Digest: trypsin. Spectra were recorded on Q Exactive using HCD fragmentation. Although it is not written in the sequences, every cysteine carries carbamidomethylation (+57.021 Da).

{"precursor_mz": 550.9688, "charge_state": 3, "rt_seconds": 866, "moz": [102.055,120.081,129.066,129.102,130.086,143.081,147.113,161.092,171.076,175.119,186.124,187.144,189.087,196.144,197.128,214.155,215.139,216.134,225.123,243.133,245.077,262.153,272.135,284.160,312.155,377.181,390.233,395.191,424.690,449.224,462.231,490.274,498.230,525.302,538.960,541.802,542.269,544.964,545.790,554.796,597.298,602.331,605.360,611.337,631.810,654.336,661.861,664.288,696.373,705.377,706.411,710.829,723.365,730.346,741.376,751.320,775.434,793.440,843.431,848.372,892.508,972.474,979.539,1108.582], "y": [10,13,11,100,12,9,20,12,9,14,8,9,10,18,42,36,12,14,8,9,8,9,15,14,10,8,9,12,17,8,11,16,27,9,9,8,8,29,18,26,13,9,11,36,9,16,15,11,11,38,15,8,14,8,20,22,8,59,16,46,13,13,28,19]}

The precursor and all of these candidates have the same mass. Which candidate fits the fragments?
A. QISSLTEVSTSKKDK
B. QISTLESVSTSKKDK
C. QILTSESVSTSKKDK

QISTLESVSTSKKDK (B).

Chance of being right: 99%
Labelled peaks:
129.102,y1-H2O
793.440,y7
197.128,int(TL-H2O)
705.377,y13^2
214.155,a2
611.337,y11^2
544.964,prec-H2O^3
979.539,y9
554.796,y10^2
741.376,b7-H2O
147.113,y1
1108.582,y10
545.790,y10-H2O^2
490.274,y9^2
706.411,y6
661.861,y12^2
216.134,int(SK)
892.508,y8
215.139,int(TL)
161.092,int(ST-CO)
130.086,y1-NH3
605.360,y5
696.373,y13-H2O^2
102.055,imm(E)
189.087,int(ST)
312.155,b3-NH3
187.144,int(TL-CO)
602.331,y11-H2O^2
243.133,int(LE)
390.233,y3
525.302,b5-H2O
171.076,int(ST-H2O)
775.434,y7-H2O
225.123,b2-NH3